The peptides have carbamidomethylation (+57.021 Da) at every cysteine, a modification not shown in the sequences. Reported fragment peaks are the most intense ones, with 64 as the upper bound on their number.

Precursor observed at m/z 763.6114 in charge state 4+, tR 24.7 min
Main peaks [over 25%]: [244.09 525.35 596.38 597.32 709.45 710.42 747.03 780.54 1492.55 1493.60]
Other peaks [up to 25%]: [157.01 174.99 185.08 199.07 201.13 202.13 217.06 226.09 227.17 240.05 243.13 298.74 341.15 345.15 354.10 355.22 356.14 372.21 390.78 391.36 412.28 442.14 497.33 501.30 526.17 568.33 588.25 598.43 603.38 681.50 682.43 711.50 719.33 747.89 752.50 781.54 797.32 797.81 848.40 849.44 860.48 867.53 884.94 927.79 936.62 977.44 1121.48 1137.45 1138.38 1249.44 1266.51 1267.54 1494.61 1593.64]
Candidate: RLAALALASSENSSSTPEECEEMSEKPK, high, 99%
Mods: only the fixed ones
Molecular formula: C124H207N35O50S2
Calculated mass: 3050.4172 Da
Explained intensity: 75%
Backbone bonds with an ion: 19 of 27
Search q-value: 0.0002
Source protein: Nucleolar protein 56 (NOP56, O00567)
Location: 453-480
Observed mass: 3050.416 Da
Order taken from the database: R1-A3, S10-N12, P17-E18, P27-K28
Labelled peaks:
  596.38 b6
  709.45 b7
  747.03 y12^2
  1492.55 y12
  597.32 b6 M+1
  780.54 b8 or b16^2
  244.09 y2
  525.35 b5
  1493.60 y12 M+1
  710.42 b7 M+1
  355.22 y3-17 or b7^2
  226.09 y2-18
  867.53 b9
  681.50 a7
  568.33 a6
  390.78 b8^2
  372.21 y3
  719.33 y6
  412.28 b4
  298.74 b6^2
  1137.45 y9
  848.40 y7
  526.17 b5 M+1
  588.25 y5
  927.79 y16^2
  341.15 b3
  797.32 y13^2
  977.44 y8
  1249.44 y10-17
  1266.51 y10
  1267.54 y10 M+1
  501.30 y4
  752.50 a8
  1593.64 y13
  497.33 a5
  936.62 b10-18

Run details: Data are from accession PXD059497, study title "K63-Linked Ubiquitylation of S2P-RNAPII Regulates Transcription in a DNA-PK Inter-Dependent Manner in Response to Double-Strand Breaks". Organism(s): Homo sapiens. Sample conditions: strain: U2OS; material: cell lysate immunoprecipitate; treatment: untreated control; antibody: control IgG; extract: immunoprecipitation, on-bead digestion. Digestion was done with trypsin. MS instrument: Orbitrap Fusion Lumos | fragmentation: HCD. Low-resolution MS/MS; allow 0.5 m/z on fragment masses.